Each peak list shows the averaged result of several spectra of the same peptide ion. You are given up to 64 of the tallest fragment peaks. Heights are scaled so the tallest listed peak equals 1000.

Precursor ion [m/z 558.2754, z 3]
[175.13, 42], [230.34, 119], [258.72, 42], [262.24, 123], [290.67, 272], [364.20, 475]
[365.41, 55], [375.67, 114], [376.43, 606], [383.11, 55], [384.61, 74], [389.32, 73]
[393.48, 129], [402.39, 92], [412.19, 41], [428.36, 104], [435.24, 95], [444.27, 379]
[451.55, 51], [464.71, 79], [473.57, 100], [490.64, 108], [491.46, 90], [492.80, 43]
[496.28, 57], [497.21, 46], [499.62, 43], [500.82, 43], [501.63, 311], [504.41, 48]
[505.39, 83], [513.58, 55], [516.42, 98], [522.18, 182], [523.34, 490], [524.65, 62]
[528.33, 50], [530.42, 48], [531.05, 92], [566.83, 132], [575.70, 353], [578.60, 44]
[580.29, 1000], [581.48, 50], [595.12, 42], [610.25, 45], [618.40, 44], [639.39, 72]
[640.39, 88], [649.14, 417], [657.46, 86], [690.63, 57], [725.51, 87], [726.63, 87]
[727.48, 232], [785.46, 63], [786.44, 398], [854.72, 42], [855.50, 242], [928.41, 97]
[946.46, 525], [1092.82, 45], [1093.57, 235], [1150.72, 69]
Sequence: (+229.16)-YYTEC(+57.02)FGM(+15.99)K(+229.16)
Match probability: 99%
Competing matches: none close
Elemental formula: C70[13C]8H115N13[15N]2O21S2; Calculated mass: 1671.8042 Da; Matched intensity: 65%; Bond coverage: 6 of 8
Fragment matches:
| m/z | ion |
|---|---|
| 376.43 | y1 |
| 523.34 | y2 |
| 262.24 | y2++ |
| 580.29 | y3 |
| 290.67 | y3++ |
| 727.48 | y4 |
| 364.20 | y4++ |
| 444.27 | y5++ |
| 657.46 | b3 |
| 786.44 | b4 |
| 946.46 | b5 |
| 1093.57 | b6 |
| 1150.72 | b7 |
| 575.70 | b7++ |
| 649.14 | b8++ |
| 505.39 | y2-H2O |
| 639.39 | b3-H2O |
| 928.41 | b5-H2O |
| 566.83 | b7-H2O++ |
| 528.33 | a2 |
| 640.39 | b8-H2O++ or b3-NH3 |
| 581.48 | y3 isotope |

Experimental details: Species sampled: Zea mays. Method used for fragmentation: CID. Expect fragment mass errors of up to 0.5 m/z.